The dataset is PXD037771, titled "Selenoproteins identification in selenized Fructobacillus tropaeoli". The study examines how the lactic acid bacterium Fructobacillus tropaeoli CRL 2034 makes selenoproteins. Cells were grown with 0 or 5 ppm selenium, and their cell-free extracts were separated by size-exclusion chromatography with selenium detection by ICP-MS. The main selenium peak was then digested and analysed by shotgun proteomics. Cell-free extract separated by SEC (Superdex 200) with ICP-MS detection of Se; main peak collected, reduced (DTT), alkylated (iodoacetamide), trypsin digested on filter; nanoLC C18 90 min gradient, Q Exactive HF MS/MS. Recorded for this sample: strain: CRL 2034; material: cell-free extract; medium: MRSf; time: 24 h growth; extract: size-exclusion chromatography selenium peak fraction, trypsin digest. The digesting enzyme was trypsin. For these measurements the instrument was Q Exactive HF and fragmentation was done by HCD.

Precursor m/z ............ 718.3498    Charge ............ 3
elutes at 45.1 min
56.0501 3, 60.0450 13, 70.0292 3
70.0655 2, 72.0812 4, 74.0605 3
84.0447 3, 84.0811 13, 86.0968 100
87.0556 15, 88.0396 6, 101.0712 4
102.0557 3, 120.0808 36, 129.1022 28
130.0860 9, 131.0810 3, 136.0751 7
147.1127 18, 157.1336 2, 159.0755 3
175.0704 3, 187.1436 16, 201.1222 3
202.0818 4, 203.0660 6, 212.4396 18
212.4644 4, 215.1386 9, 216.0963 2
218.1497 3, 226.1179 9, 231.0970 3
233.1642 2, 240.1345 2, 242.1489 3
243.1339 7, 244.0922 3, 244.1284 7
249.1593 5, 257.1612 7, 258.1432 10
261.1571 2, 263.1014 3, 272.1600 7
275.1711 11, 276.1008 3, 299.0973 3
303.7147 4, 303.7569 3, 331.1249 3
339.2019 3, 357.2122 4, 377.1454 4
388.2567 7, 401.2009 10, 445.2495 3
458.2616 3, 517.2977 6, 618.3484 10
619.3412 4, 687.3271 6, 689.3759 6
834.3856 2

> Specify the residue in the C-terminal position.
That is lysine (K).

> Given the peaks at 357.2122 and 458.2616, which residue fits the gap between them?
The separation is 101.0494, consistent with threonine (T) at residue mass 101.0477.

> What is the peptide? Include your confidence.
DKLTNDFLSDSNNATEIQK
Match confidence: 0.99

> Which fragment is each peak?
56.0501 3 [unknown], 60.0450 13 [Imm-S], 70.0292 3 [unknown]
70.0655 2 [unknown], 72.0812 4 [unknown], 74.0605 3 [y1²⁺]
84.0447 3 [Imm-E-H2O], 84.0811 13 [Imm-K-NH3], 86.0968 100 [Imm-L/I]
87.0556 15 [Imm-N], 88.0396 6 [a1], 101.0712 4 [Imm-Q]
102.0557 3 [Imm-E], 120.0808 36 [Imm-F], 129.1022 28 [y1-H2O]
130.0860 9 [y1-NH3], 131.0810 3 [unknown], 136.0751 7 [unknown]
147.1127 18 [y1], 157.1336 2 [unknown], 159.0755 3 [unknown]
175.0704 3 [internal SD-CO], 187.1436 16 [internal LT-CO], 201.1222 3 [internal LS]
202.0818 4 [internal SN], 203.0660 6 [internal SD], 212.4396 18 [unknown]
212.4644 4 [unknown], 215.1386 9 [internal LT], 216.0963 2 [internal TN]
218.1497 3 [unknown], 226.1179 9 [b2-H2O], 231.0970 3 [internal TE]
233.1642 2 [internal FL-CO], 240.1345 2 [unknown], 242.1489 3 [internal IQ]
243.1339 7 [internal EI], 244.0922 3 [unknown], 244.1284 7 [b2]
249.1593 5 [unknown], 257.1612 7 [y2-H2O], 258.1432 10 [y2-NH3]
261.1571 2 [internal FL], 263.1014 3 [internal DF], 272.1600 7 [unknown]
275.1711 11 [y2], 276.1008 3 [unknown], 299.0973 3 [unknown]
303.7147 4 [unknown], 303.7569 3 [unknown], 331.1249 3 [internal TND]
339.2019 3 [b3-H2O], 357.2122 4 [b3], 377.1454 4 [internal NDF]
388.2567 7 [y3], 401.2009 10 [unknown], 445.2495 3 [unknown]
458.2616 3 [b4], 517.2977 6 [y4], 618.3484 10 [y5]
619.3412 4 [unknown], 687.3271 6 [b6], 689.3759 6 [y6]
834.3856 2 [b7]

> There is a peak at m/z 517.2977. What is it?
The identity of the m/z 517.2977 peak is y4: the last 4 residues (EIQK), charge 1+.